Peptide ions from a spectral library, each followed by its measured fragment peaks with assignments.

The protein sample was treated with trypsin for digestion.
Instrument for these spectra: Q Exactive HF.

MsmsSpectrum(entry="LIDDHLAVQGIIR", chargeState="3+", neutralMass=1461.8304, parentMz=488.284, peaks={120.081: 26, 129.066: 5, 129.103: 7, 130.065: 6, 136.076: 4, 147.078: 6, 147.114: 5, 153.105: 4, 156.077: 6, 159.077: 4, 159.092: 5, 175.120: (30, "y1"), 199.181: (85, "a2"), 223.156: (7, "int HL-CO"), 227.177: (9, "b2"), 251.151: (11, "int HL"), 253.094: (11, "int DH"), 271.176: (8, "y2-NH3"), 284.683: 10, 288.204: (14, "y2"), 289.202: 4, 306.513: 3, 318.751: 4, 350.110: 13, 366.182: 4, 368.121: (47, "int DDH"), 400.986: 14, 401.286: (5, "y3"), 418.995: 11, 421.143: 3, 432.229: 4, 437.217: (8, "int DHLA"), 453.210: 14, 458.309: (52, "y4"), 463.196: 4, 481.203: (29, "int IDDH"), 503.813: (15, "y9++"), 552.238: 24, 561.827: 7, 566.298: (8, "a5"), 569.344: (14, "y5-NH3"), 586.366: (48, "y5"), 594.289: (25, "b5"), 601.335: 4, 610.329: (6, "y11-NH3++"), 618.839: (27, "y11++"), 619.834: 4, 651.309: 8, 665.328: 15, 666.876: (6, "y12-NH3++"), 675.387: (17, "y12++"), 685.440: (42, "y6"), 707.376: (12, "b6"), 739.450: (8, "y7-NH3"), 753.444: 4, 756.473: (100, "y7"), 758.489: 6, 764.391: 5, 778.410: (21, "b7"), 852.537: (7, "y8-NH3"), 869.556: (58, "y8"), 877.476: (7, "b8"), 1087.638: 4})
P(correct): 0.99

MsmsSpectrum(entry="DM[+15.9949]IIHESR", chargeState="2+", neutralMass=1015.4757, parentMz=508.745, peaks={120.083: 4, 129.103: 15, 136.076: 6, 147.114: 7, 158.093: (5, "y1-NH3"), 165.842: 4, 171.076: 25, 175.119: (24, "y1"), 176.039: 5, 181.062: 6, 182.045: 38, 185.166: 22, 199.071: (22, "b2-CH4SO"), 204.134: 6, 209.773: 4, 213.159: 4, 226.155: 5, 233.131: 5, 244.165: 34, 246.044: 17, 251.150: (6, "int IH"), 262.151: (41, "y2"), 262.180: 4, 263.070: (100, "b2"), 264.630: (33, "y4++"), 265.065: 4, 267.109: (7, "int HE"), 272.172: 6, 284.162: 8, 312.156: (18, "b3-CH4SO"), 321.173: (16, "y5++"), 330.147: 4, 348.161: (5, "a3"), 376.151: (25, "b3"), 377.715: (10, "y6++"), 391.195: (25, "y3"), 397.662: 5, 413.147: 7, 419.234: (5, "y7-CH4SO++"), 433.158: 5, 434.158: 9, 442.325: 3, 443.166: 10, 444.285: 4, 451.229: (4, "y7++"), 461.248: 5, 468.227: 4, 468.736: 4, 476.747: (28, "parent-CH4SO++"), 485.310: 4, 491.223: 5, 500.743: 4, 511.232: (9, "y4-NH3"), 528.253: (99, "y4"), 615.327: 5, 624.311: (6, "y5-NH3"), 641.336: (98, "y5"), 651.330: 4, 656.340: 8, 674.306: 6, 712.382: 5, 754.421: (49, "y6"), 916.448: 5})
P(correct): 0.99

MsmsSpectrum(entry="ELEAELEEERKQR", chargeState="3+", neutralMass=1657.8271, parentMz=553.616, peaks={120.081: 20, 128.107: 9, 129.066: 7, 129.103: 16, 136.076: 13, 155.082: 11, 156.401: 4, 165.069: 5, 166.050: 7, 173.094: (6, "int EA-CO"), 173.128: 21, 175.119: (49, "y1"), 183.076: (33, "int EA-H2O"), 197.129: 60, 200.102: 48, 201.088: (16, "int EA"), 201.124: 13, 214.053: 5, 215.139: (67, "a2"), 219.150: 8, 225.123: (25, "b2-H2O"), 230.117: 6, 243.133: (20, "b2"), 244.165: 13, 249.092: 11, 265.117: 7, 270.269: 4, 276.101: 8, 290.144: 5, 294.191: (7, "y4++"), 303.178: (7, "y2"), 329.107: 5, 354.165: (23, "b3-H2O"), 358.713: (9, "y5++"), 374.215: 13, 404.193: 20, 421.710: 7, 423.162: 4, 423.233: (19, "y6++"), 425.203: (5, "b4-H2O"), 436.692: 5, 445.197: 6, 450.223: 6, 453.710: 13, 463.233: 8, 466.907: 8, 487.300: 13, 487.757: (25, "y7++"), 492.550: 5, 504.235: 13, 509.755: 9, 517.271: 10, 535.467: 4, 535.789: (7, "y8-NH3++"), 544.296: (71, "y8++"), 555.295: 5, 587.382: 5, 591.311: 6, 599.813: (12, "y9-H2O++"), 608.819: (65, "y9++"), 614.293: 7, 616.341: 25, 631.315: 30, 635.830: (7, "y10-NH3++"), 644.337: (94, "y10++"), 660.356: 6, 691.343: 6, 691.830: 5, 692.357: 8, 699.852: (39, "y11-H2O++"), 708.856: (97, "y11++"), 742.346: 22, 745.387: 34, 759.377: 47, 765.397: (7, "y12++"), 788.561: 4, 791.434: 5, 842.415: 15, 843.405: 5, 862.467: 15, 906.412: 18, 908.444: 100, 943.457: 7, 957.478: (6, "y7-NH3"), 1018.453: 5, 1019.481: 15})
P(correct): 0.99

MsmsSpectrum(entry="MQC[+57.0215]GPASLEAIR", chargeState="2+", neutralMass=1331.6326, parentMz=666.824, peaks={120.081: 4, 127.050: 2, 129.066: 3, 129.102: 8, 133.043: (11, "immonium C(cam)"), 136.075: 3, 146.093: 1, 147.113: 3, 149.074: 39, 154.099: 1, 155.081: (2, "int GP"), 169.097: (2, "int PA"), 175.119: (18, "y1"), 183.149: 3, 185.165: 5, 190.065: (2, "int C[+57.0215]G-CO"), 193.998: 2, 201.124: (4, "int SL"), 211.145: 2, 213.160: 2, 218.059: (5, "int C[+57.0215]G"), 226.052: 2, 226.120: (2, "int GPA"), 232.112: (3, "a2"), 240.872: 1, 243.080: (14, "b2-NH3"), 255.107: 2, 260.106: (47, "b2"), 260.142: 2, 271.179: (1, "y2-NH3"), 277.133: 1, 283.103: 1, 288.203: (2, "y2"), 289.096: (3, "int QC[+57.0215]"), 295.138: 2, 295.975: 2, 315.111: (3, "int C[+57.0215]GP"), 330.096: 2, 346.117: (2, "int QC[+57.0215]G"), 355.071: 2, 358.157: 3, 359.030: 5, 359.242: (11, "y3"), 369.126: 2, 386.151: (4, "int C[+57.0215]GPA"), 390.505: 2, 420.136: (10, "b3"), 421.145: 2, 428.749: (11, "y8++"), 442.502: 1, 477.162: (2, "b4"), 488.285: (8, "y4"), 497.186: 2, 528.274: (2, "y10-H2O++"), 589.255: 2, 592.295: (10, "y11-H2O++"), 601.368: (9, "y5"), 649.312: 2, 688.399: (18, "y6"), 759.436: (6, "y7"), 803.401: 2, 839.460: (3, "y8-NH3"), 856.487: (42, "y8"), 913.509: (69, "y9"), 982.525: 3, 1055.535: (3, "y10-H2O"), 1056.518: (4, "y10-NH3"), 1073.539: (100, "y10"), 1075.531: 12, 1118.532: 4, 1122.545: 2, 1184.575: (12, "y11-NH3"), 1201.589: (3, "y11"), 1202.584: (3, "y11 isotope"), 1293.672: 2})
P(correct): 0.99